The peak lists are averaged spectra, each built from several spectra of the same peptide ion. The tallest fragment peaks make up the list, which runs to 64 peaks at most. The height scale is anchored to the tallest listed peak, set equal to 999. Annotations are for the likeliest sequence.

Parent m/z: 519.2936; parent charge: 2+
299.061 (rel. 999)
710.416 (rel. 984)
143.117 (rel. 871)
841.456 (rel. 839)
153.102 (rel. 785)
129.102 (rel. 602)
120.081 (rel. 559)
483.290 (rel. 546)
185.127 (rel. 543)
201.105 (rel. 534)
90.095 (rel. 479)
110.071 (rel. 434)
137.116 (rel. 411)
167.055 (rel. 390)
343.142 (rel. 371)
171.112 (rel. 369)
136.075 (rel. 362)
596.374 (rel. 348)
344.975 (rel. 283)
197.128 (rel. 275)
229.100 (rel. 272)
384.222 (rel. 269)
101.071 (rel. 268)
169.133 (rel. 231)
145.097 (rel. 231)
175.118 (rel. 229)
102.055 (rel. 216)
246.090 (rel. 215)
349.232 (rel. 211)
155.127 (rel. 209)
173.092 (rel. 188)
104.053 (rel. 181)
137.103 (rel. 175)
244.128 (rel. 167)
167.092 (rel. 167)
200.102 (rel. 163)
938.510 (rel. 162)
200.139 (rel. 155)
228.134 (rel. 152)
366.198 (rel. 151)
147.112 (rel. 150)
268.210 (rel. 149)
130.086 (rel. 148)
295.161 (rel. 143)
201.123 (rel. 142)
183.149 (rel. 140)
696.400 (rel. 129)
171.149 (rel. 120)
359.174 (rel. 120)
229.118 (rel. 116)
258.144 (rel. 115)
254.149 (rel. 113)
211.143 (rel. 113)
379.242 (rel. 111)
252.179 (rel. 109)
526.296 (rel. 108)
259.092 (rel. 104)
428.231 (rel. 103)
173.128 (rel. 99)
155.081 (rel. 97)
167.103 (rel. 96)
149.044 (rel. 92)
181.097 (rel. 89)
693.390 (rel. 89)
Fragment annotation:
Imm-Q	101.071
Imm-M	104.053
a2	169.133
y1	185.127
b2	197.128
internal-PMN	343.142
internal-MNI	359.174
y3	384.222
y4	483.290
y5	596.374
y6-NH3	693.390
y6	710.416
y7	841.456
y8	938.510
Plausible peptides:
  VPMNIVAQR[Label:13C(6)15N(4)] (99%)
Modified residues: a heavy SILAC label on R9; Elemental formula: C38[13C]6H78N10[15N]4O12S; Theoretical neutral mass: 1036.5727 Da; Cleavages seen: 7 of 8; Organism: Escherichia coli

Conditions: Biological source: Escherichia coli. Precursor fragmentation: HCD.